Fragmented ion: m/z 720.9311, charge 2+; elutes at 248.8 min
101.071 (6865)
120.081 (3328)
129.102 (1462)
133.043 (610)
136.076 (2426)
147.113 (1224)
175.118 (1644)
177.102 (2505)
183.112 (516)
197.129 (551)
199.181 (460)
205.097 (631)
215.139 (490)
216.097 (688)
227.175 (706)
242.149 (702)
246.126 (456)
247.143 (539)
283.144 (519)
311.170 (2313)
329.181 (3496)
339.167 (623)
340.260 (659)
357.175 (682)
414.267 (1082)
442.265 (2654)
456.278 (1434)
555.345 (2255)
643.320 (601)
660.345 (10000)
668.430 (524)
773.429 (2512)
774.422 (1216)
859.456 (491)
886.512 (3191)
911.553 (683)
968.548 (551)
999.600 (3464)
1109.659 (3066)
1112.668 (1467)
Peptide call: ISQIIILPPYQR (99%)
Modified residues: none | Chemical formula: C68H113N17O17 | Precursor error: -1.7 ppm | Explained intensity: 70% | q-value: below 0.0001 | From protein: Histone acetyltransferase type B catalytic subunit (TRIADDRAFT_53567, B3RPJ9) | Residues whose order the peaks leave open: I1-Q3, P8-Q11
Peak assignments: {"imm. Q": 101.071, "imm. Y": 136.076, "y1": 175.118, "b2-H2O": 183.112, "int II-CO": 199.181, "int SQ": 216.097, "int II": 227.175, "int QI": 242.149, "b3-H2O": 311.170, "b3": 329.181, "int III": 340.260, "a4": 414.267, "b4": 442.265, "b5": 555.345, "y5-NH3": 643.320, "y5": 660.345, "b6": 668.430, "y6": 773.429, "y7": 886.512, "y8": 999.600, "y9": 1112.668}

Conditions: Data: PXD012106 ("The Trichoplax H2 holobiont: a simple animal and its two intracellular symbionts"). The sample under study is from Trichoplax sp. H2. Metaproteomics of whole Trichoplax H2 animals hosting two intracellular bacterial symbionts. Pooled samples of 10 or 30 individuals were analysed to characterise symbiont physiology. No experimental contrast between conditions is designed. Recorded for this sample: material: whole animals. The protein sample was treated with trypsin for digestion. Instrument = Q Exactive; fragmentation = HCD.